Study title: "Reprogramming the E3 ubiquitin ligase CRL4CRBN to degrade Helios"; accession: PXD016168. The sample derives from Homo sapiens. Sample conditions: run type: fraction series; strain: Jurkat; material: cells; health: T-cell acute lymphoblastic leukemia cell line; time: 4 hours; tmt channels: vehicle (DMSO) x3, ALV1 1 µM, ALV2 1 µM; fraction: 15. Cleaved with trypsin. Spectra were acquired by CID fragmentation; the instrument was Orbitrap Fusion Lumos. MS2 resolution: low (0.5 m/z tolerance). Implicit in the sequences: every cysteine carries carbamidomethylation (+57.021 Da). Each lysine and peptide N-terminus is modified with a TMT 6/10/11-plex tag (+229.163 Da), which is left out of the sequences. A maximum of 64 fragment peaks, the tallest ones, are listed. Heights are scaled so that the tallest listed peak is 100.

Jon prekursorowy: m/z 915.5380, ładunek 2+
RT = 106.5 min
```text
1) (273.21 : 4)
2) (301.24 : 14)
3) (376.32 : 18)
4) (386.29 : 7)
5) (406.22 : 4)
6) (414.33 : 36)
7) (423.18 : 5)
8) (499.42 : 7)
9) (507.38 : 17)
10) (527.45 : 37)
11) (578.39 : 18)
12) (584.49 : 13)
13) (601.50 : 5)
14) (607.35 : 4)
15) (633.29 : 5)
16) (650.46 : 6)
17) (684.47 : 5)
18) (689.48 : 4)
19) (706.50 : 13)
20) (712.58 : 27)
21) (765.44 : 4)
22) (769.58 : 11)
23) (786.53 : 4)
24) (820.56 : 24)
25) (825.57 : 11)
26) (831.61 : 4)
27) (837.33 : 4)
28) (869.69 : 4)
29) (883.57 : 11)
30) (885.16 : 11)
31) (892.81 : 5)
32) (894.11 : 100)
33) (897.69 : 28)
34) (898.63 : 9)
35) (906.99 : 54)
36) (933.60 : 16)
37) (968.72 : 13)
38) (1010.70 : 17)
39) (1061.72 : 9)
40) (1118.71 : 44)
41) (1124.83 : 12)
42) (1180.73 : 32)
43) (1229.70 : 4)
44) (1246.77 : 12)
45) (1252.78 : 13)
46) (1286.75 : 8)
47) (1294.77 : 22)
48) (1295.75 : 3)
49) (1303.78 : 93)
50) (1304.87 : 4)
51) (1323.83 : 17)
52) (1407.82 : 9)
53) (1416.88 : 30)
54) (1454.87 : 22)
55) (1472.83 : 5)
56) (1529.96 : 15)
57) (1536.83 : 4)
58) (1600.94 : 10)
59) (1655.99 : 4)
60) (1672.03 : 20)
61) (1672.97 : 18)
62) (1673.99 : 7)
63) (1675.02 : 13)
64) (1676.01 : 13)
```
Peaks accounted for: y1 (376.32), y2 (507.38), y3 (578.39), y4 (706.50), y5 (820.56), y6 (933.60), y7 (1061.72), y8 (1118.71), y9 (1246.77), y10 (1303.78), y11 (1416.88), y12 (1529.96), y12++ (765.44), b1 (301.24), b2 (414.33), b3 (527.45), b4 (584.49), b5 (712.58), b6 (769.58), b7 (897.69), b8 (1010.70), b9 (1124.83), b10 (1252.78), b11 (1323.83), b12 (1454.87), y4-NH3 (689.48), y9-NH3 (1229.70), y10-NH3 (1286.75), a1 (273.21), a2 (386.29), a3 (499.42), a5 (684.47), a7 (869.69), precursor-H2O++ (906.99), b7 13C (898.63), y10 13C (1304.87)
Best match: ALIGQGQLNQAMK
Est. probability: 0.99
PTMs: only the fixed ones
Monoisotopic mass: 1829.0599 Da
Precursor mass error: +0.9 ppm
Bonds covered: 12 of 12
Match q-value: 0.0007